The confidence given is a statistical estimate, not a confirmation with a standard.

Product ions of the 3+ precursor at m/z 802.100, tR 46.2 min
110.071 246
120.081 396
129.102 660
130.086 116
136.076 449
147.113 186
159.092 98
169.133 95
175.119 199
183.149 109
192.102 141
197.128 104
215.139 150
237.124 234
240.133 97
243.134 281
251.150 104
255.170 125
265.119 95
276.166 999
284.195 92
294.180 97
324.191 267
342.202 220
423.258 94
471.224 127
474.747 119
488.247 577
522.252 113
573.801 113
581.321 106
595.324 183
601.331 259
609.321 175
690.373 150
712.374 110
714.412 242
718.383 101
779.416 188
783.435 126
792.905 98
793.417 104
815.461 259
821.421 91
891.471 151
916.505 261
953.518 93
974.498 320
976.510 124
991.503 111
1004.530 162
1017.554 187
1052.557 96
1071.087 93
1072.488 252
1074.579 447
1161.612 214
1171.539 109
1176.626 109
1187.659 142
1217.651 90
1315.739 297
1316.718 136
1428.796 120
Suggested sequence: YTKEGFLHLGALGTTTLLPDTR, 0.99
Modifications: none
Elemental formula: C109H174N28O33
Calculated mass: 2403.2798 Da
Explained intensity: 53%
Bonds covered: 16 of 21
Order not fixed by the main ion series: Y1-T2, K3-E4, G5-L7, P19-D20
Annotated peaks: {"y2": 276.17, "y4": 488.25, "imm(Y)": 136.08, "y10": 1074.58, "imm(F)": 120.08, "y13": 1315.74, "y8": 916.51, "y5": 601.33, "y7": 815.46, "imm(H)": 110.07, "y6": 714.41, "a2": 237.12, "y1": 175.12, "y9": 1017.55, "b11++": 609.32, "int. TL": 215.14, "y11": 1187.66, "y4-NH3": 471.22, "y15++": 783.44, "y14": 1428.80, "b4": 522.25, "b10++": 573.80, "int. LH": 251.15, "int. TL-H2O": 197.13, "b2": 265.12, "b7-H2O": 821.42, "b11": 1217.65}

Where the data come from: Sample details: run type: standard. Fragmentation was carried out by HCD. The sample consists of synthetic peptides.